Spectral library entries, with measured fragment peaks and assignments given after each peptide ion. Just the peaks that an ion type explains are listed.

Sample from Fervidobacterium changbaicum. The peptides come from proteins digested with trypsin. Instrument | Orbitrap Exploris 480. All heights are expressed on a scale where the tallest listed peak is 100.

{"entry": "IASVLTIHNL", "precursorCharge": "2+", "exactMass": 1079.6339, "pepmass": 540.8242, "peakList": {"157.133": [100, "a2+"], "185.128": [93, "b2+"], "254.150": [44, "b3-H2O+"], "272.163": [24, "b3+"], "352.197": [13, "int. TIH"], "366.174": [14, "y3-NH3+"], "383.203": [97, "y3+"], "496.294": [23, "y4+"], "597.336": [30, "y5+"], "710.422": [43, "y6+"], "896.519": [44, "y8+"], "967.555": [19, "y9+"]}}
Confidence: 0.99